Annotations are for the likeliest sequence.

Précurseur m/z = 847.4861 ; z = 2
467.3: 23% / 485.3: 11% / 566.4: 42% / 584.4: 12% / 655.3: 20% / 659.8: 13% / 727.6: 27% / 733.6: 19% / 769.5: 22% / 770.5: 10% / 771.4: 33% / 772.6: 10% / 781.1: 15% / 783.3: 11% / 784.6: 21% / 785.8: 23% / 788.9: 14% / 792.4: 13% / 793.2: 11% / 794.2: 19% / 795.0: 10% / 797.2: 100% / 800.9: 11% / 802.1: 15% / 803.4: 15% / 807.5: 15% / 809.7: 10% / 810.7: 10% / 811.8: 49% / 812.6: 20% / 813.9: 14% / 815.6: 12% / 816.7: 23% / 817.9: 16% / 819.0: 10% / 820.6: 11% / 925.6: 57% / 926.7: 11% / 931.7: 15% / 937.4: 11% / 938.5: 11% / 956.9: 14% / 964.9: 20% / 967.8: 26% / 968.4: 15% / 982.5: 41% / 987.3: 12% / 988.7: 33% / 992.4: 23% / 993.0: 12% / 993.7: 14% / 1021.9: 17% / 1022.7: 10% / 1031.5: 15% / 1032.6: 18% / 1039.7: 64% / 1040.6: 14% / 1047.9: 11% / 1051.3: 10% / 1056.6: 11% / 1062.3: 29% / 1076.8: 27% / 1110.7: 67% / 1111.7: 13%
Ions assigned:
| m/z | ion |
|---|---|
| 727.6 | y6 |
| 925.6 | y8 +PT |
| 982.5 | y9 +G |
| 1039.7 | y10 +G |
| 1110.7 | y11 +A |
| 485.3 | b4 |
| 584.4 | b5 +V |
| 655.3 | b6 +A |
| 769.5 | b8 +GG |
| 467.3 | b4-H2O |
| 566.4 | b5-H2O |
| 770.5 | b8 isotope |
| 926.7 | y8 isotope |
| 1040.6 | y10 isotope |
| 1111.7 | y11 isotope |
Call: (cam)-VLNTVAGGPTPTQLLR, weak
Neutral mass: 1692.958 Da

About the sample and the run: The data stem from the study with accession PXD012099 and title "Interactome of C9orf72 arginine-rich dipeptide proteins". Species sampled: Drosophila melanogaster. Tandem affinity purification (protein G/streptavidin GSTAP tag, TEV cleavage) of dipeptide proteins from fly heads; trypsin digestion; C8 tip cleanup; nanoLC C18 90 min gradient; LTQ Orbitrap Velos top-15 DDA with CID; Mascot search. Experimental condition: material: brain (adult neurons); genotype: elavGS-driven polyPR (90-100 repeats) with GSTAP tag; treatment: bait: polyPR; extract: tandem affinity purification (GSTAP). Proteins were digested with trypsin. Setup: LTQ Orbitrap Velos, CID. MS2 resolution: low (0.5 m/z tolerance).